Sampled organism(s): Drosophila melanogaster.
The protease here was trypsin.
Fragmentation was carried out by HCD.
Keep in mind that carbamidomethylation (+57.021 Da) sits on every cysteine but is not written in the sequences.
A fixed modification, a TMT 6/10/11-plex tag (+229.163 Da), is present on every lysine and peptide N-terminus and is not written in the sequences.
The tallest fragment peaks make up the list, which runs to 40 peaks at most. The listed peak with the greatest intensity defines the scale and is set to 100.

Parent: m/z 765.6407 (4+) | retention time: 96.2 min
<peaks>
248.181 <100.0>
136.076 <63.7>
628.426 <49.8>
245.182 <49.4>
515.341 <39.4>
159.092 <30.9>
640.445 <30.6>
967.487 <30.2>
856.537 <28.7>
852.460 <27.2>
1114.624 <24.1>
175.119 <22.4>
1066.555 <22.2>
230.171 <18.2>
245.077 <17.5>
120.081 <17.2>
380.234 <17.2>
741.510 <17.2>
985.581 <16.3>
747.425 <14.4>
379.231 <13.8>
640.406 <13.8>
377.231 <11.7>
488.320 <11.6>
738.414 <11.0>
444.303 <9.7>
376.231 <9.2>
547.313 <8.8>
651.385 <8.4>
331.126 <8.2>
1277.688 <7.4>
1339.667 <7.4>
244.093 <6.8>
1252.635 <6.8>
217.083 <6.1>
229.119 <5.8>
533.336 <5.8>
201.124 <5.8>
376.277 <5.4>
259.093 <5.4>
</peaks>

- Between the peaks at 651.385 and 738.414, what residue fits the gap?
  That is a gap of 87.029, so it matches serine (S) (residue mass 87.032).

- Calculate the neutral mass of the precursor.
  It is 3058.534 Da, since (m/z − 1.00728) × 4 gives that value.

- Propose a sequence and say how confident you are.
  TLALLDEEYLSDQSWVDNSYSLIR
Match confidence: 0.99

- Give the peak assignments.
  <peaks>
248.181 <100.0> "?"
136.076 <63.7> "Y immonium"
628.426 <49.8> "b4"
245.182 <49.4> "?"
515.341 <39.4> "b3"
159.092 <30.9> "W immonium"
640.445 <30.6> "?"
967.487 <30.2> "y8"
856.537 <28.7> "b6"
852.460 <27.2> "y7"
1114.624 <24.1> "b8"
175.119 <22.4> "y1"
1066.555 <22.2> "y9"
230.171 <18.2> "intact tag"
245.077 <17.5> "int. DE"
120.081 <17.2> "?"
380.234 <17.2> "?"
741.510 <17.2> "b5"
985.581 <16.3> "b7"
747.425 <14.4> "?"
379.231 <13.8> "?"
640.406 <13.8> "?"
377.231 <11.7> "?"
488.320 <11.6> "y4"
738.414 <11.0> "y6"
444.303 <9.7> "b2"
376.231 <9.2> "?"
547.313 <8.8> "?"
651.385 <8.4> "y5"
331.126 <8.2> "int. SDQ"
1277.688 <7.4> "b9"
1339.667 <7.4> "y11"
244.093 <6.8> "int. DQ"
1252.635 <6.8> "y10"
217.083 <6.1> "int. DE-CO"
229.119 <5.8> "int. LD"
533.336 <5.8> "?"
201.124 <5.8> "int. LS"
376.277 <5.4> "?"
259.093 <5.4> "int. EE"
</peaks>

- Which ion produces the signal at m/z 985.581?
  m/z: 985.581 | Ion: b7 | Description: the first 7 residues (TLALLDE), charge 1+

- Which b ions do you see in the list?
  b2, b3, b4, b5, b6, b7, b8 and b9.

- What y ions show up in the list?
  y1, y4, y5, y6, y7, y8, y9, y10 and y11.

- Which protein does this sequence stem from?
  Presequence protease, mitochondrial (CG3107, Q9V9E3), residues 300 to 323.